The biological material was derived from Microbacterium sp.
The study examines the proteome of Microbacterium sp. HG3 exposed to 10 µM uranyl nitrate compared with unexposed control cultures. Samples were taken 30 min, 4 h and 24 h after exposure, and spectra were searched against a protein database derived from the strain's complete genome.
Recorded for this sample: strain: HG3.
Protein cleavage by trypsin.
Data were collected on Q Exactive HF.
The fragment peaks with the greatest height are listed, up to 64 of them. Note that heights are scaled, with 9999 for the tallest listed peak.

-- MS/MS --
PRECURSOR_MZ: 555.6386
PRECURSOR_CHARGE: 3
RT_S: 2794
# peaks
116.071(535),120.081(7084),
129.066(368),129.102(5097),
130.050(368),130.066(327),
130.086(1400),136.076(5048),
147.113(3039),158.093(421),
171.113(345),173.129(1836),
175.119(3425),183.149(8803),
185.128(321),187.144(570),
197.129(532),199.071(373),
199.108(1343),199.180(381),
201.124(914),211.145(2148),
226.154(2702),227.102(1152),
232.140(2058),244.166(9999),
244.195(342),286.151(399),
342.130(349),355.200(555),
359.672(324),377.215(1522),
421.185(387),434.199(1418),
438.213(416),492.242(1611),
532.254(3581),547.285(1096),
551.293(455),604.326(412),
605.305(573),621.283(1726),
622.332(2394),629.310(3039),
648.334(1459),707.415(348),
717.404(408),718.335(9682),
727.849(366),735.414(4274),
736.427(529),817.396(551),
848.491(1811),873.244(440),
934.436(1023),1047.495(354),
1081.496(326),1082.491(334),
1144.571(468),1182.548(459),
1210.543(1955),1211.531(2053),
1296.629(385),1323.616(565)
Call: QTHAIALIVPEDTTR
Posterior probability: 0.99
PTMs: none
Formula: C72H121N21O24
Calculated mass: 1663.8893 Da
Precursor mass error: +2.8 ppm
Share of listed intensity explained: 29%
Cleavages seen: 10 of 14
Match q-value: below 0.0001
Measured neutral mass: 1663.894 Da
Ion assignments: [(158.093, "y1-NH3"), (175.119, "y1"), (342.130, "int. PED"), (359.672, "y6++"), (377.215, "y3"), (421.185, "b4-NH3"), (438.213, "b4"), (492.242, "y4"), (551.293, "b5"), (604.326, "b6-H2O"), (605.305, "b6-NH3"), (621.283, "y5"), (622.332, "b6"), (707.415, "a7"), (717.404, "b7-H2O"), (718.335, "y6"), (735.414, "b7"), (817.396, "y7"), (848.491, "b8")]